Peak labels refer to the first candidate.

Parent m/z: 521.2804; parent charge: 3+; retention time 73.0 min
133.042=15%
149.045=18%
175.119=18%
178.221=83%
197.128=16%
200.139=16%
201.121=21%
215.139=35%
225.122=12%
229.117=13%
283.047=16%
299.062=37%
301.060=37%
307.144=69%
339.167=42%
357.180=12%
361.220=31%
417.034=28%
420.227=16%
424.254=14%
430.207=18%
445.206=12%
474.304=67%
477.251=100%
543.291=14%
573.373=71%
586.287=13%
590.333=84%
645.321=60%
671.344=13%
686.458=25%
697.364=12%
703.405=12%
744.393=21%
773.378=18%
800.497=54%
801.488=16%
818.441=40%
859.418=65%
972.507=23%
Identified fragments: y4 = 477.251, y5 = 590.333, y2 = 307.144, b7 = 859.418, b5 = 645.321, y7 = 818.441, b8 = 972.507, b6 = 744.393, b7^2 = 430.207, y3 = 420.227, Imm-C(cam) = 133.042, b9^2 = 543.291, internal-DI = 229.117, y6 = 703.405, b3 = 445.206
Top hit: SK(+114.04)DSLVDIIGIC(+57.02)K, high
Modifications: a diglycine remnant of ubiquitin on K2 and carbamidomethylation on C12
Theoretical neutral mass: 1560.8181 Da
Error: +0.8 ppm
Matched intensity: 44%
Backbone bonds with an ion: 8 of 12
Precursor neutral mass: 1560.819 Da
Stretches of unproven order: S1-D3, S4-L5, C12-K13

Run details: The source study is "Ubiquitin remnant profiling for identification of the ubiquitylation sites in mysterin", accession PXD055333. The sample was sourced from Homo sapiens. Experimental condition: strain: HEK293T; material: cells; genotype: mysterin RZ finger mutant (H4509A) overexpression; extract: K-ε-GG ubiquitin remnant peptide enrichment. Proteins were cut into peptides with trypsin. Instrument: Orbitrap Fusion Lumos (fragmentation by HCD).